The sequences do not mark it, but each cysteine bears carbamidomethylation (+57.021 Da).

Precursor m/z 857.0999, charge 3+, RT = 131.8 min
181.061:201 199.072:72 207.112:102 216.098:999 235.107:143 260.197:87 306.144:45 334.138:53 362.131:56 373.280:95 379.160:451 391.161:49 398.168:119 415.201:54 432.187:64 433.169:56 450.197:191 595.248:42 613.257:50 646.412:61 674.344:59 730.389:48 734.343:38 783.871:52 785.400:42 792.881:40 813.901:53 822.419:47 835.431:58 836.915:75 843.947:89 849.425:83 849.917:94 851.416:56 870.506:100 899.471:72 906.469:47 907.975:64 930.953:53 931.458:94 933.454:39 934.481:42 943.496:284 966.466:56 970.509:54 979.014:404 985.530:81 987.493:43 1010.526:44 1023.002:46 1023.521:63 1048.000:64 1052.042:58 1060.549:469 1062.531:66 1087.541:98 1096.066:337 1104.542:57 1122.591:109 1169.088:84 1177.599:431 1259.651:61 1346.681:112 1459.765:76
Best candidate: SQYAYAAQNLLSHHDSHSSVILK
Probability correct: 0.99
Modifications: none | Precursor mass error: +2.2 ppm | Matched intensity: 80% | Species: Homo sapiens
Marked peaks: 216.098 [b2], 1060.549 [y19(2+)], 379.160 [b3], 1177.599 [y21(2+)], 979.014 [y18(2+)], 1096.066 [y20(2+)], 943.496 [y17(2+)], 450.197 [b4], 235.107 [internal YA], 398.168 [internal YAY], 1346.681 [y12], 1122.591 [y10], 207.112 [internal YA-CO], 870.506 [y8], 1087.541 [y20-NH3(2+)], 373.280 [y3], 843.947 [y15(2+)], 260.197 [y2], 1169.088 [y21-NH3(2+)], 985.530 [y9], 1459.765 [y13], 199.072 [b2-NH3], 899.471 [y16-NH3(2+)], 907.975 [y16(2+)], 432.187 [b4-H2O], 1259.651 [y11], 646.412 [y6], 1052.042 [y19-NH3(2+)], 835.431 [y15-NH3(2+)], 433.169 [b4-NH3], 362.131 [b3-NH3], 851.416 [prec-NH3(3+)], 970.509 [y18-NH3(2+)], 783.871 [b14-H2O(2+)], 613.257 [b5], 730.389 [y13(2+)], 306.144 [internal AYA], 595.248 [b5-H2O], 785.400 [y21(3+)], 934.481 [y17-H2O(2+)], 792.881 [b14(2+)]

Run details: The analysed material came from Homo sapiens. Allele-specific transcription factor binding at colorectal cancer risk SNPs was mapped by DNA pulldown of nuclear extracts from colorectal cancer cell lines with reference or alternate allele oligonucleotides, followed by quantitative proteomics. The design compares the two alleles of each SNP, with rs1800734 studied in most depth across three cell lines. Conditions of this sample: strain: LoVo. Proteolysis was carried out with trypsin. Fragmentation technique: HCD.